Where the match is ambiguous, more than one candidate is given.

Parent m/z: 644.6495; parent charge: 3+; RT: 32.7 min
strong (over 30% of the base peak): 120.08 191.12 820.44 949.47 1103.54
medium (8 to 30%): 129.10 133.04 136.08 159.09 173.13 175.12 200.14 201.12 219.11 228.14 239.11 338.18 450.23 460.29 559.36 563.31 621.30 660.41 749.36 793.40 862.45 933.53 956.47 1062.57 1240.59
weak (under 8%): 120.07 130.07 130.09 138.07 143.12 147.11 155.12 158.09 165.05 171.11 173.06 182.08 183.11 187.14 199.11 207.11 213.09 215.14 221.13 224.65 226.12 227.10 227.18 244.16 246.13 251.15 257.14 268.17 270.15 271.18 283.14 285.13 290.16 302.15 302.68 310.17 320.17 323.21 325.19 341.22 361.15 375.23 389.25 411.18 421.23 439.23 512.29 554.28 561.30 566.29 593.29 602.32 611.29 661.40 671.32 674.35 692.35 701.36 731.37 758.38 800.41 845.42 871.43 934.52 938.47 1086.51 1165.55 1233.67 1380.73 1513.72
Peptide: AFTVC(cam)LHFYTELSSTR
Conf.: 99%
Other contenders: n/a
Calculated mass: 1930.9247 Da; Explained intensity: 39%; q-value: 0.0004; Source protein: C-reactive protein (CRP, P02741); Residues: 50-65; Species: Homo sapiens; Residues the ladder does not order: A1-F2, T3-V4, C5-L6, S13-T15
Ions assigned: immonium F 120.08 | a2 191.12 | y9 1103.54 | immonium Y 136.08 | y8 956.47 | y1 175.12 | b10 1240.59 | y7 793.40 | b2 219.11 | y4 450.23 | y5 563.31 | immonium C(cam) 133.04 | b6 692.35 | internal-TVC(cam) 361.15 | internal-C(cam)LH 411.18 | b3-H2O 302.15 | y1-NH3 158.09 | y6-H2O 674.35 | y12 1513.72 | y9-NH3 1086.51 | y8-H2O 938.47

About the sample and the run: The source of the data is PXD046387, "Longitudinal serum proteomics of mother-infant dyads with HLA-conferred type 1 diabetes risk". Source species: Homo sapiens. Recorded for this sample: material: serum; clinical group: HLA-conferred type 1 diabetes risk; time: time of delivery. For digestion, trypsin was used. MS/MS on Q Exactive HF, fragmentation by HCD.